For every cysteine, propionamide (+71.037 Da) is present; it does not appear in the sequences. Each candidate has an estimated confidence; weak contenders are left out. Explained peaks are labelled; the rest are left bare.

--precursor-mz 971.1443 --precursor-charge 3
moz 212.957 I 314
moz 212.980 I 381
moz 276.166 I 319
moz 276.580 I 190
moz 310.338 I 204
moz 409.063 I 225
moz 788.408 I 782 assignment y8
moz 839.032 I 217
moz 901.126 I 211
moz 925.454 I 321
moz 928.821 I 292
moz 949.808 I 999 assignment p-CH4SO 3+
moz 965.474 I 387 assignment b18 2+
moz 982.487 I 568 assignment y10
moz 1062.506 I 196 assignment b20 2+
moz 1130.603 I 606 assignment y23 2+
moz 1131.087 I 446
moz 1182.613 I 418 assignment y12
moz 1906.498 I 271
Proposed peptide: M[Oxidation]LEM[Oxidation]DPQKVNINGGAVSLGHPIGMSGAR
Probability: 0.60
Could also be: none of these 0.40

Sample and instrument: In terms of species, the sample is from Bos taurus. Conditions of this sample: strain: German Holstein; material: kidney cortex and medulla; medium: total mixed ration, 15% crude protein. The proteins underwent trypsin digestion. Spectrometer: Q Exactive HF.